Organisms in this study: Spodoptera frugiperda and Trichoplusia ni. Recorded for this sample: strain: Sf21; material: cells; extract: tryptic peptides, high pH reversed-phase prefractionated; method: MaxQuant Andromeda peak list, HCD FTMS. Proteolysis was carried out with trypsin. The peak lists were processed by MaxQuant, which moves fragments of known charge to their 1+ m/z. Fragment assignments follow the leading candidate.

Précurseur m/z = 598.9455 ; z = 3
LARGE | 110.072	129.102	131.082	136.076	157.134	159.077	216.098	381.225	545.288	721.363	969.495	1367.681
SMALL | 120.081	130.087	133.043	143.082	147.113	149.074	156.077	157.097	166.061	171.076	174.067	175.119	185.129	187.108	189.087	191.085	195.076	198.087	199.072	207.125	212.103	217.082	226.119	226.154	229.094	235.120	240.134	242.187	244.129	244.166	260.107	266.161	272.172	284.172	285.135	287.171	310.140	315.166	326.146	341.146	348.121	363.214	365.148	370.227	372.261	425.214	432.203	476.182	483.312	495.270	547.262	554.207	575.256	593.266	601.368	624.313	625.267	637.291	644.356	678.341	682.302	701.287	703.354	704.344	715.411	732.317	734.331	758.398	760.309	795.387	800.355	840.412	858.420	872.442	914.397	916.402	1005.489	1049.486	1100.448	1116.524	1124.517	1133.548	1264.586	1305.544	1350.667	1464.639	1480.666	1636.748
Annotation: 110.07 is H immonium, 120.08 is F immonium, 129.10 is y1-H2O, 130.09 is y1-NH3, 131.08 is a2, 147.11 is y1, 157.10 is internal GV, 159.08 is b2, 187.11 is internal VS, 189.09 is internal SE-CO, 198.09 is b3-H2O, 199.07 is internal SE-H2O, 207.13 is internal HP-CO, 212.10 is internal NP, 216.10 is b3, 217.08 is internal SE, 226.12 is internal GVS-H2O, 235.12 is internal HP, 244.13 is internal GVS, 260.11 is internal MQ, 266.16 is y2-H2O, 284.17 is y2, 285.14 is internal FH, 287.17 is a4, 315.17 is b4, 341.15 is internal PEN, 348.12 is internal SEM, 363.21 is y3-H2O, 381.23 is y3, 476.18 is internal SEMQ, 495.27 is y4, 575.26 is internal PENPH, 593.27 is prec-NH3^3+, 624.31 is y5, 703.35 is y6-H2O, 721.36 is y6, 732.32 is y12-NH3^2+, 840.41 is y7-H2O, 858.42 is y7, 1005.49 is y8, 1116.52 is y9-NH3, 1133.55 is y9, 1264.59 is y10, 1480.67 is y12, 1636.75 is y14
Match: SAGVSEMQFHPENPHK
Certainty: almost certain, 99%
Next best: none
PTMs: none
Elemental formula: C77H115N23O25S
Precursor error: -0.5 ppm
Explained intensity: 60%
Bond coverage: 13 of 15
Observed mass: 1793.815 Da
Cleavage: one end was not made by the enzyme
Order taken from the database: S1-A2, S5-E6